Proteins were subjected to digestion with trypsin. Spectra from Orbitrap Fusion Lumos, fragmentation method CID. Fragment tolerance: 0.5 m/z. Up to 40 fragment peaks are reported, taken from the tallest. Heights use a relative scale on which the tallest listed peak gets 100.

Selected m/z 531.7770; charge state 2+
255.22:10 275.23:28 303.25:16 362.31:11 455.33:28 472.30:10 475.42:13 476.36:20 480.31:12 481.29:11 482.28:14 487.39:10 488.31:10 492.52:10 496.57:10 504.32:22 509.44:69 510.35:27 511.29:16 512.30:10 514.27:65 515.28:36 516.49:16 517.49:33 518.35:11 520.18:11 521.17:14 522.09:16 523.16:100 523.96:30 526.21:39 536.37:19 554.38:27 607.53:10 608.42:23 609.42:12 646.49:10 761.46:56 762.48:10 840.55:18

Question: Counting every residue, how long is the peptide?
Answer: Number of residues: 9.

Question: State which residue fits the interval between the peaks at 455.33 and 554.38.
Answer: The gap equals 99.05 and corresponds to valine (V), which has a residue mass of 99.07.

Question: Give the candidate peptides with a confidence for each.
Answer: [-17.0265]-QELTVFQSK
Probability: 90%
Could also be: none found

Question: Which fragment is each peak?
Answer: y3+ at 362.31; y4+ at 509.44; y4++ at 255.22; y5+ at 608.42; y8++ at 476.36; b4+ at 455.33; b5+ at 554.38; b5-H2O+ at 536.37; precursor-H2O++ at 523.16; y4+ 13C at 510.35; y5+ 13C at 609.42